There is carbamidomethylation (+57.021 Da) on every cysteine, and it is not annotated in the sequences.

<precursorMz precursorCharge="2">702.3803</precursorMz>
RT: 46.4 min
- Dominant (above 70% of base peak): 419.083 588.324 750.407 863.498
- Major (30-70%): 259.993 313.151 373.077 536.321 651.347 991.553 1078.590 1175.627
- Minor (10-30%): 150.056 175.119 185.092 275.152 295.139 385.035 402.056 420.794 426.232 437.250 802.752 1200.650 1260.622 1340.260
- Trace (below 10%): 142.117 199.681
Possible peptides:
#1 LDPSQIVDVYVR [99%]
Modified residues: none; Elemental formula: C63H102N16O20; Precursor mass error: +0.3 ppm; Intensity explained: 63%; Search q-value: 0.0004
Matched peaks: 175.119 is y1 | 185.092 is PS internal | 295.139 is PSQ-H2O internal | 313.151 is PSQ internal | 426.232 is PSQI internal | 437.250 is y3 | 536.321 is y4 | 588.324 is y10++ | 651.347 is y5 | 750.407 is y6 | 863.498 is y7 | 991.553 is y8 | 1078.590 is y9 | 1175.627 is y10

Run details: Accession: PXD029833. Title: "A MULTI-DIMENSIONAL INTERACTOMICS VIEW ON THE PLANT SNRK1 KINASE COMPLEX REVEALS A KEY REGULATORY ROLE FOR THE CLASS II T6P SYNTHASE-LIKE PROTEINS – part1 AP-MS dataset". organism=Arabidopsis thaliana. Protein cleavage by trypsin.